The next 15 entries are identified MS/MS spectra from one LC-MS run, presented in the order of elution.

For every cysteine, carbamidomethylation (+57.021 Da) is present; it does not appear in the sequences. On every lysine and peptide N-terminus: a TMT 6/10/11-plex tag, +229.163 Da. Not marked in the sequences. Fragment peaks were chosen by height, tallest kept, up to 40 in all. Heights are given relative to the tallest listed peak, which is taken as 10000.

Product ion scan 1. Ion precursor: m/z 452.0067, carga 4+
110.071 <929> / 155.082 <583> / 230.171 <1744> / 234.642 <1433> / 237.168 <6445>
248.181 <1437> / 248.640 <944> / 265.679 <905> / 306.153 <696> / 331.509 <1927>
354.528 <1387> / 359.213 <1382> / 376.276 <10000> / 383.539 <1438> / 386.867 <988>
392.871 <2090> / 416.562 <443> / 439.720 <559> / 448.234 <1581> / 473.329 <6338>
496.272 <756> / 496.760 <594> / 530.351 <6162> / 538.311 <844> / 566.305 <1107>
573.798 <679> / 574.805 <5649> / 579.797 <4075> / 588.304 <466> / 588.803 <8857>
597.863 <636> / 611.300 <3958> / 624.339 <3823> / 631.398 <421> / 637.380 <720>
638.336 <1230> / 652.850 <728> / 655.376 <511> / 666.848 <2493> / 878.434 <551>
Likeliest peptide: EHDQRPPSVGPK
Confidence: secure
Formula: C73[13C]8H131N21[15N]2O23
From protein: Uncharacterized protein (CTHT_0004500, G0RXW2)
Location: 668-679
Fragment annotation:
- 376.276: y1
- 588.803: b8++
- 237.168: y2++
- 473.329: y2
- 530.351: y3
- 579.797: b8-H2O++
- 611.300: b3
- 666.848: b10++
- 392.871: b8+++
- 331.509: b6+++
- 230.171: cleaved tag
- 448.234: b5++
- 359.213: b1
- 638.336: b9++
- 248.640: b2++
- 110.071: imm. H
- 265.679: y3++
- 496.272: b2
- 306.153: b3++
- 597.863: y9++
- 496.760: b6++
- 155.082: internal-GP
- 439.720: b5-NH3++
- 878.434: b5-NH3
- 655.376: y10++

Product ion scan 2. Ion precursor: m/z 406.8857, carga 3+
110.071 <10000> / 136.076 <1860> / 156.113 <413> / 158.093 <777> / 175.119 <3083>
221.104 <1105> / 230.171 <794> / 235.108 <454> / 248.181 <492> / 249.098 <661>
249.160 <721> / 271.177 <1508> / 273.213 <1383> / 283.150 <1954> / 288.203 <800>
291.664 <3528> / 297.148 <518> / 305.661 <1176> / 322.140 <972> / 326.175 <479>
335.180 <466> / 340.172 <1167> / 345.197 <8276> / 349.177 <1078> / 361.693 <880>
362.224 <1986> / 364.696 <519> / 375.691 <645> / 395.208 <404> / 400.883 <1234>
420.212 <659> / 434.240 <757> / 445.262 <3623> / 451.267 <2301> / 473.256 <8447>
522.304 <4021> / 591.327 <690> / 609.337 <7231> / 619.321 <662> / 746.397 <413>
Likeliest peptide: DQHSAYLR
Confidence: secure
Formula: C50[13C]4H84N15[15N]O16
From protein: Putative GTP binding protein (CTHT_0001700, G0RZ49)
Location: 121-128
Fragment annotation:
- 110.071: imm. H
- 473.256: b2
- 345.197: b1
- 609.337: y5
- 522.304: y4
- 445.262: a2
- 175.119: y1
- 451.267: y3
- 136.076: imm. Y
- 271.177: y2-NH3
- 400.883: precursor-H2O+++
- 305.661: b3++
- 340.172: b4-H2O++
- 349.177: b4++
- 322.140: internal-SAY
- 288.203: y2
- 230.171: cleaved tag
- 158.093: y1-NH3
- 434.240: y3-NH3
- 591.327: y5-H2O
- 375.691: b5-H2O++
- 364.696: y6-H2O++
- 297.148: b3-NH3++
- 235.108: internal-AY
- 746.397: y6

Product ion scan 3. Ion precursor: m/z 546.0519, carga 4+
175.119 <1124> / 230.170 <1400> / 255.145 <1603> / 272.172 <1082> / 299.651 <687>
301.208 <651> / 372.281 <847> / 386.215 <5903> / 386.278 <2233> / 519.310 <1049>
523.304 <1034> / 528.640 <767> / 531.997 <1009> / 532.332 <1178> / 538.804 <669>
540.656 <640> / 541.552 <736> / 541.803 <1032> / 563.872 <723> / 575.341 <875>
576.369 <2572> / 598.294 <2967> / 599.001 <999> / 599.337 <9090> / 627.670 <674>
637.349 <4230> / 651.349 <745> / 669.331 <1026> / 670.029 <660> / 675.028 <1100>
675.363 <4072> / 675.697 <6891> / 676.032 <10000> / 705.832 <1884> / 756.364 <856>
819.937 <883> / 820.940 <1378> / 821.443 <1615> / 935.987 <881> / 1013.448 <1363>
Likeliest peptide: ALKPGSRPCSAPDNPR
Confidence: secure
Formula: C87[13C]8H159N27[15N]2O27S
From protein: Phosphatidylserine decarboxylase proenzyme 2 (PSD2, G0SDP0)
Location: 847-862
Fragment annotation:
- 599.337: b13+++
- 386.215: y3
- 637.349: b14+++
- 598.294: y5
- 576.369: b7-NH3++
- 386.278: b3++
- 705.832: y13++
- 255.145: y2-NH3
- 230.170: cleaved tag
- 1013.448: y9
- 175.119: y1
- 272.172: y2
- 541.803: precursor-NH3++++
- 669.331: y6
- 756.364: y7
- 528.640: b11+++
- 541.552: precursor-H2O++++
- 299.651: y5++
- 627.670: y15+++
- 301.208: b1

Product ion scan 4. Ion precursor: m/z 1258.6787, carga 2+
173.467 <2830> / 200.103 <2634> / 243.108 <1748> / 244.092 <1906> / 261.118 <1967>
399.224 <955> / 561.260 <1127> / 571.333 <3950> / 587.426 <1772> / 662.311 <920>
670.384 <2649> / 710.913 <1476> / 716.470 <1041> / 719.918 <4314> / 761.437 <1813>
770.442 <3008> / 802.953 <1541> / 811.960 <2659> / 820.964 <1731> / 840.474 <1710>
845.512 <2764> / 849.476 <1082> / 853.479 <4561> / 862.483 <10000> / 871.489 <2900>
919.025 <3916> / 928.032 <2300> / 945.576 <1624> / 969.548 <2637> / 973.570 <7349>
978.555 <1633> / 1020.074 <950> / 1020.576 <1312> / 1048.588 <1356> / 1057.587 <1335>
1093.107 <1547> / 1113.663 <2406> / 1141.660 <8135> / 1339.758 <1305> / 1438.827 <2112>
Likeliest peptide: KEEQPAPTVTTTITTGAAQN
Confidence: secure
Formula: C102[13C]8H184N26[15N]2O38
From protein: Uncharacterized protein (CTHT_0021640, G0S3L0)
Location: 149-168
Fragment annotation:
- 862.483: b12-H2O++
- 1141.660: b6
- 973.570: b4
- 919.025: b13-H2O++
- 770.442: b10++
- 871.489: b12++
- 845.512: b3
- 811.960: b11-H2O++
- 969.548: b14-H2O++
- 200.103: internal-AQ
- 1113.663: a6
- 928.032: b13++
- 1438.827: b9
- 261.118: y2
- 244.092: y2-NH3
- 761.437: b10-H2O++
- 587.426: b1
- 243.108: y2-H2O
- 820.964: b11++
- 978.555: b14++
- 945.576: a4
- 1093.107: b17++
- 1048.588: b16-H2O++
- 1057.587: b16++
- 1020.576: b15-H2O++ isotope
- 1339.758: b8
- 561.260: y6
- 716.470: b2
- 399.224: internal-PTVT
- 1020.074: b15-H2O++
- 662.311: y7

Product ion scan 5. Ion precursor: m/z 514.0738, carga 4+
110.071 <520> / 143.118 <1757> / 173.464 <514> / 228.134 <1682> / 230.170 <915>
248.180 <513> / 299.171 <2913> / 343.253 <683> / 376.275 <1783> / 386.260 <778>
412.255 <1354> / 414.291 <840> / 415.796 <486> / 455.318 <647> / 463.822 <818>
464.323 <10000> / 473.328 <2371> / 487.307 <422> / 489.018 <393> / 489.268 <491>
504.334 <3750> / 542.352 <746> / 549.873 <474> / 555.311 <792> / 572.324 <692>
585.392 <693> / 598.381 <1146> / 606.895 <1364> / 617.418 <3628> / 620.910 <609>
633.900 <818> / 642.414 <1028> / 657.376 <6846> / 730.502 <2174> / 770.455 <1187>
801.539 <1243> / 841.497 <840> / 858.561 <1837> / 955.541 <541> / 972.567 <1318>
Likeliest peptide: ALLQDAAAVGIAALGIK
Confidence: probable
Formula: C88[13C]8H167N21[15N]2O25
From protein: DUF3824 domain-containing protein (CTHT_0009960, G0S0G7)
Location: 629-645
Fragment annotation:
- 299.171: internal-AAVG
- 730.502: y5
- 376.275: y1
- 228.134: internal-AVG
- 606.895: y11++
- 801.539: y6
- 770.455: b5
- 598.381: y11-NH3++
- 642.414: y12++
- 230.170: cleaved tag
- 414.291: b2
- 841.497: b6
- 633.900: y12-NH3++

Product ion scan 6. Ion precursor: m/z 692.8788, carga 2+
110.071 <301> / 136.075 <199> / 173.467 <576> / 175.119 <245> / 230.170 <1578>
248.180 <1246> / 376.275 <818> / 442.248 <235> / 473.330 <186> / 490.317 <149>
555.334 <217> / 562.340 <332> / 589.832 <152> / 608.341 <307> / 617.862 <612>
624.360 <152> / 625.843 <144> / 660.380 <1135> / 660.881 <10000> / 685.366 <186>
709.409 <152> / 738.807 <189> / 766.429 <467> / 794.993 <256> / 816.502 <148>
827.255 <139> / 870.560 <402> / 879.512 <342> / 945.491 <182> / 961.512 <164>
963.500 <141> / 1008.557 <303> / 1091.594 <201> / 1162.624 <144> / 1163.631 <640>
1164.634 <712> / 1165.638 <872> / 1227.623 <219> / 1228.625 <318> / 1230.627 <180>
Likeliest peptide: M(ox)ELGFGEK
Confidence: probable
Formula: C56[13C]8H103N11[15N]2O18S
From protein: Ubiquitin-activating enzyme-like protein (CTHT_0001750, G0RZ54)
Location: 484-491
Fragment annotation:
- 660.881: precursor-CH4SO++
- 230.170: cleaved tag
- 376.275: y1
- 766.429: y5
- 879.512: y6
- 562.340: y3
- 1008.557: y7
- 442.248: b2-CH4SO
- 555.334: b3-CH4SO
- 945.491: b7-CH4SO
- 709.409: y4

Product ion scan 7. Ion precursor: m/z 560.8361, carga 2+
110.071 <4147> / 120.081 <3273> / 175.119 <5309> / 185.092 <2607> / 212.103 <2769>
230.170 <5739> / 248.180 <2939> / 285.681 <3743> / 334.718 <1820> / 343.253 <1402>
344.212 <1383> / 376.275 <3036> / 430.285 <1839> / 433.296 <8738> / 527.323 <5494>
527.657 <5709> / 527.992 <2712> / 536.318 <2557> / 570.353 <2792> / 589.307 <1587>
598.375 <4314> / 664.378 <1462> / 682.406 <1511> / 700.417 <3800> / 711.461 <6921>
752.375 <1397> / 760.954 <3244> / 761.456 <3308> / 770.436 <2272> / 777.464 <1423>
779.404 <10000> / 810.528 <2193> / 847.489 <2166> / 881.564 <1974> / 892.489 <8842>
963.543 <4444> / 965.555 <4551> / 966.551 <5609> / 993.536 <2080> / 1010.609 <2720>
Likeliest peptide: NLAATFVR
Confidence: probable
Formula: C48[13C]4H86N13[15N]O13
From protein: Endosomal peripheral membrane protein (CTHT_0041720, G0SAB9)
Location: 348-355
Fragment annotation:
- 230.170: cleaved tag
- 175.119: y1
- 700.417: b5
- 120.081: imm. F
- 847.489: b6
- 682.406: b5-H2O
- 664.378: y6
- 777.464: y7
- 344.212: b1

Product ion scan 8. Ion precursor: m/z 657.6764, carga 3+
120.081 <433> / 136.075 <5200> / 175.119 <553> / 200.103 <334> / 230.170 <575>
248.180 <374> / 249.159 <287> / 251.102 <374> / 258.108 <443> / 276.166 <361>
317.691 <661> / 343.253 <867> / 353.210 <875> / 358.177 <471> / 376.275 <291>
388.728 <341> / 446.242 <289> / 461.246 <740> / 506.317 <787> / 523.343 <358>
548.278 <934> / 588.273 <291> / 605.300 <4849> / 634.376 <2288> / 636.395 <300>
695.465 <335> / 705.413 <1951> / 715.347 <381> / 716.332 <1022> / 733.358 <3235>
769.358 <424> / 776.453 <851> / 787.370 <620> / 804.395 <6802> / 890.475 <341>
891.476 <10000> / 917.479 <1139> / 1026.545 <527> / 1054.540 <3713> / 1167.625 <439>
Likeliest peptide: IYQAADYIAQGSGQTR
Confidence: secure
Formula: C83[13C]4H136N23[15N]O28
From protein: 5-methyltetrahydropteroyltriglutamate-homocysteine S-methyltransferase-like protein (CTHT_0007760, G0RYS8)
Location: 338-353
Fragment annotation:
- 891.476: b6
- 804.395: y8
- 136.075: imm. Y
- 605.300: y6
- 1054.540: b7
- 733.358: y7
- 634.376: b3
- 705.413: b4
- 917.479: y9
- 716.332: y7-NH3
- 548.278: y5
- 343.253: b1
- 776.453: b5
- 506.317: b2
- 461.246: y4
- 787.370: y8-NH3
- 230.170: cleaved tag
- 175.119: y1
- 1026.545: a7
- 358.177: y7-H2O++
- 258.108: internal-AAD
- 1167.625: b8
- 715.347: y7-H2O
- 276.166: y2
- 200.103: internal-QA
- 588.273: y6-NH3

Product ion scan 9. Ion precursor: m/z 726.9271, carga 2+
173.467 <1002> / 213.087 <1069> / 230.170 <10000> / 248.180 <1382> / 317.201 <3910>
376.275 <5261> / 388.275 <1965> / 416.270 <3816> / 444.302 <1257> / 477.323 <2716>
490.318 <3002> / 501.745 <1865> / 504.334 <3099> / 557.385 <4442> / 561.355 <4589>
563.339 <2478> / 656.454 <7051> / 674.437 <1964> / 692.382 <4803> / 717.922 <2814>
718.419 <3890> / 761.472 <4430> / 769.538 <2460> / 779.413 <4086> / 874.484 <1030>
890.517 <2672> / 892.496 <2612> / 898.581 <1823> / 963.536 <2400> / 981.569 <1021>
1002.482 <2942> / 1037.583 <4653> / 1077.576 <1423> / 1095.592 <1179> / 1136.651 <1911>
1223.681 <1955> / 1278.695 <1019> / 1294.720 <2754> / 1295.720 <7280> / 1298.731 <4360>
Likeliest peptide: SVFESIANK
Confidence: secure
Formula: C60[13C]8H111N13[15N]2O19
From protein: Nucleoporin NUP152 (NUP152, G0SDP9)
Location: 425-433
Fragment annotation:
- 230.170: cleaved tag
- 376.275: y1
- 692.382: b4
- 1037.583: y7
- 561.355: y3
- 761.472: y5
- 779.413: b5
- 317.201: b1
- 718.419: precursor-NH3++
- 416.270: b2
- 490.318: y2
- 717.922: precursor-H2O++
- 890.517: y6
- 892.496: b6
- 563.339: b3
- 963.536: b7
- 388.275: a2
- 674.437: y4
- 1136.651: y8
- 1077.576: b8
- 874.484: b6-H2O

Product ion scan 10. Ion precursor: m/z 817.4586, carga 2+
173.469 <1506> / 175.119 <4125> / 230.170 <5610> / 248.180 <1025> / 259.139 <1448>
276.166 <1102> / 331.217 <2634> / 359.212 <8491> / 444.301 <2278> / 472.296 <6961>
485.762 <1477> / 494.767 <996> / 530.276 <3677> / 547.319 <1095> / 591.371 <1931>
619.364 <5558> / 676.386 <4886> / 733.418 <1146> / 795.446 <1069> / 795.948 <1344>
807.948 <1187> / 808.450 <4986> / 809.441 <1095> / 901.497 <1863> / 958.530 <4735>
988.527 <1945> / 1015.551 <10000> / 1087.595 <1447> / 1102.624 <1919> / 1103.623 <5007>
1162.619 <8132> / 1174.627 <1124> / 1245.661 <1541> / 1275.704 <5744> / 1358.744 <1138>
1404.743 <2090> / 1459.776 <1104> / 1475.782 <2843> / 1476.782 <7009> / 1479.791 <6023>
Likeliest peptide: ELFGPQSVSAITR
Confidence: secure
Formula: C70[13C]4H121N18[15N]O22
From protein: Pre-mRNA-processing factor 39 (CTHT_0054140, G0SBM8)
Location: 528-540
Fragment annotation:
- 1015.551: y10
- 359.212: b1
- 1162.619: y11
- 472.296: b2
- 1275.704: y12
- 230.170: cleaved tag
- 619.364: b3
- 808.450: precursor-H2O++
- 676.386: b4
- 958.530: y9
- 175.119: y1
- 331.217: a1
- 444.301: a2
- 988.527: b7
- 591.371: a3
- 901.497: b6
- 1245.661: b10
- 259.139: y2-NH3
- 1087.595: b8
- 733.418: y7
- 1358.744: b11
- 1174.627: b9
- 276.166: y2
- 547.319: y5

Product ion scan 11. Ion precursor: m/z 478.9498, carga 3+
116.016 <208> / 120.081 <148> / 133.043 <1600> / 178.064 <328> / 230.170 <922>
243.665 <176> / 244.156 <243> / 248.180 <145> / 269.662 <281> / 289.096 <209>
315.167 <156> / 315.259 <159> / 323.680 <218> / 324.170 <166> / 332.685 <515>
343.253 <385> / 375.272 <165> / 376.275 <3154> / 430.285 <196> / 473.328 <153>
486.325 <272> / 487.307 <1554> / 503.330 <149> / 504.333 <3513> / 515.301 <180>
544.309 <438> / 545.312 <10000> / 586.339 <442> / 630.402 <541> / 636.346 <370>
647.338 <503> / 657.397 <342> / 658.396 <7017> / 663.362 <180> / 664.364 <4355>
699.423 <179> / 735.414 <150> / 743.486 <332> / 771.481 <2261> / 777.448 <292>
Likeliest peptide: LSDILCQK
Confidence: secure
Formula: C57[13C]8H113N13[15N]2O18S
From protein: Adenylosuccinate synthetase (CTHT_0026290, G0S6I0)
Location: 18-25
Fragment annotation:
- 545.312: b3
- 658.396: b4
- 664.364: y3
- 504.333: y2
- 376.275: y1
- 771.481: b5
- 133.043: imm. C(cam)
- 487.307: y2-NH3
- 230.170: cleaved tag
- 630.402: a4
- 332.685: y3++
- 647.338: y3-NH3
- 343.253: b1
- 743.486: a5
- 777.448: y4
- 486.325: y2-H2O
- 244.156: y2-NH3++
- 289.096: internal-CQ
- 430.285: b2
- 324.170: y3-NH3++
- 315.259: a1

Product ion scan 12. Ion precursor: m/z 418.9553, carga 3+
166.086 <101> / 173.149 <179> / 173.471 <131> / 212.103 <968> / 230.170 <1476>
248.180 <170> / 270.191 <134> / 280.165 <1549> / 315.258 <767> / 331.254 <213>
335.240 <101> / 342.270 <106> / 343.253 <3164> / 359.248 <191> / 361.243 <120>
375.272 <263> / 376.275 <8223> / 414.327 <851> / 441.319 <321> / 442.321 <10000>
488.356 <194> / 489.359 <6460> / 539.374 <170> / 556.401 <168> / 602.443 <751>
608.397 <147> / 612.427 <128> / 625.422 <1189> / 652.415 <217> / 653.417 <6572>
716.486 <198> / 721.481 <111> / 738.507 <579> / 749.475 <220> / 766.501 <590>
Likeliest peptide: LVPNILK
Confidence: secure
Formula: C54[13C]8H109N11[15N]2O13
From protein: Carboxypeptidase (CTHT_0026440, G0S6J5)
Location: 452-458
Fragment annotation:
- 442.321: b2
- 376.275: y1
- 653.417: b4
- 489.359: y2
- 343.253: b1
- 230.170: cleaved tag
- 625.422: a4
- 212.103: internal-PN
- 414.327: a2
- 315.258: a1
- 602.443: y3
- 766.501: b5
- 738.507: a5
- 749.475: b5-NH3
- 716.486: y4
- 359.248: y1-NH3
- 539.374: b3

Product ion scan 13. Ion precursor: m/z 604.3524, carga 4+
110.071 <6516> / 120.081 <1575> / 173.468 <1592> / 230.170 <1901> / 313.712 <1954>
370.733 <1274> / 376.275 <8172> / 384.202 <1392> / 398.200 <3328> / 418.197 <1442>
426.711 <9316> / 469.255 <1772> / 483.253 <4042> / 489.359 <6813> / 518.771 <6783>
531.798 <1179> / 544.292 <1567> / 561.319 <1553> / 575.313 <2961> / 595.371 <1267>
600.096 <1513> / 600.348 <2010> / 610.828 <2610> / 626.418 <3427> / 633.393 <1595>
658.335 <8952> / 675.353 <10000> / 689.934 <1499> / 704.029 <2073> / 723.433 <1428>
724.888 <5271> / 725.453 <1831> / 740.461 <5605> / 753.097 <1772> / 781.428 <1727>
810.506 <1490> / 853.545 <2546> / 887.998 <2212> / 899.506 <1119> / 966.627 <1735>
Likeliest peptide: ENANHGLAIAEVLINHIK
Confidence: secure
Formula: C102[13C]8H182N28[15N]2O30
From protein: CID domain-containing protein (CTHT_0008420, G0S018)
Location: 36-53
Fragment annotation:
- 675.353: b11++
- 426.711: b6++
- 658.335: b4
- 376.275: y1
- 489.359: y2
- 518.771: b8++
- 110.071: imm. H
- 740.461: y4
- 724.888: b12++
- 483.253: b7++
- 626.418: y3
- 398.200: b5++
- 575.313: b9++
- 610.828: b10++
- 853.545: y5
- 600.348: precursor-NH3++++ isotope
- 313.712: y3++
- 230.170: cleaved tag
- 725.453: y11++
- 966.627: y6
- 781.428: b13++
- 633.393: y9++
- 544.292: b3
- 600.096: precursor-NH3++++
- 689.934: y10++
- 810.506: y13++
- 418.197: b6-NH3++
- 723.433: y4-NH3
- 370.733: y4++

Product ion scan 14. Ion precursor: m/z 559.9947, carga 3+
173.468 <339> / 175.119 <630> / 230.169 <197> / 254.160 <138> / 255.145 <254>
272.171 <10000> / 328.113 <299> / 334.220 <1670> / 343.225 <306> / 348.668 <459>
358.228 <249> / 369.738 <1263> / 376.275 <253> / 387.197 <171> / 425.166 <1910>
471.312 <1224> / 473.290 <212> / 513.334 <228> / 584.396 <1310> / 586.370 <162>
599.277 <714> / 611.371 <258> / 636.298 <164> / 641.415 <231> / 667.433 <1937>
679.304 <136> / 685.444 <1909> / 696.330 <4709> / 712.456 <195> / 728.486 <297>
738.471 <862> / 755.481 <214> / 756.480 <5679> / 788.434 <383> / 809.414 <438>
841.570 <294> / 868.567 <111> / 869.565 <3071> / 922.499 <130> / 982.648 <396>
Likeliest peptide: GALLTALLPPDDPR
Confidence: secure
Formula: C73[13C]4H129N18[15N]O22
From protein: Carbohydrate kinase PfkB domain-containing protein (CTHT_0054230, G0SBN7)
Location: 702-715
Fragment annotation:
- 272.171: y2
- 756.480: b6
- 696.330: y6
- 869.565: b7
- 667.433: b5-H2O
- 425.166: internal-PPDD
- 685.444: b5
- 584.396: b4
- 471.312: b3
- 738.471: b6-H2O
- 599.277: y5
- 175.119: y1
- 348.668: y6++
- 809.414: y7
- 982.648: b8
- 328.113: internal-PDD
- 728.486: a6
- 841.570: a7
- 255.145: y2-NH3
- 358.228: b2
- 230.169: cleaved tag
- 387.197: y3
- 254.160: y2-H2O
- 679.304: y6-NH3
- 922.499: y8

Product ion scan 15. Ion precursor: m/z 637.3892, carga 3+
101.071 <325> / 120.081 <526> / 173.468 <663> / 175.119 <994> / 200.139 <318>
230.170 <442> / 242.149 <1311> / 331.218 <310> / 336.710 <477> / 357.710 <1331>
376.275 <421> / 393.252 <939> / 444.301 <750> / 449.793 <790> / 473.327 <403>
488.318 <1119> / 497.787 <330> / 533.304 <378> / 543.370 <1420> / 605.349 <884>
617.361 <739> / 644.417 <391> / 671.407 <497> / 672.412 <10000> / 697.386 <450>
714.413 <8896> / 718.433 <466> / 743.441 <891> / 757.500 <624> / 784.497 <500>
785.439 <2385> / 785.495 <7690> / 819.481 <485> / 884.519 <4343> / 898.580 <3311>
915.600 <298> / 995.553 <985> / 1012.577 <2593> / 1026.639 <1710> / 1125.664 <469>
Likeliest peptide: TIVEILQVAPETVIR
Confidence: secure
Formula: C84[13C]4H153N20[15N]O25
From protein: C3H1-type domain-containing protein (CTHT_0062660, G0SE68)
Location: 667-681
Fragment annotation:
- 672.412: b4
- 714.413: y6
- 785.495: b5
- 884.519: y8
- 898.580: b6
- 1012.577: y9
- 1026.639: b7
- 543.370: b3
- 357.710: y6++
- 242.149: internal-LQ
- 488.318: y4
- 175.119: y1
- 995.553: y9-NH3
- 444.301: b2
- 617.361: y5
- 757.500: a5
- 1125.664: y10
- 697.386: y6-NH3
- 230.170: cleaved tag
- 644.417: a4
- 497.787: y9-H2O++
- 101.071: imm. Q
- 331.218: b1
Looks chimeric with: FVEITMDTPLSALSR, charge 3, m/z 637.01; its peaks: y5 533.304, b3 605.349, b4 718.433, y7 743.441, b5 819.481

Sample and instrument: Species: Thermochaetoides thermophila. Recorded for this sample: strain: CGMCC 3.17990; material: mycelium; medium: CCM medium; time: 3 days growth; temperature: 30, 50 and 55 °C mixed in one TMT set; fraction: 15. Digestion enzyme: trypsin. How were the spectra acquired? On Q Exactive Plus, using HCD.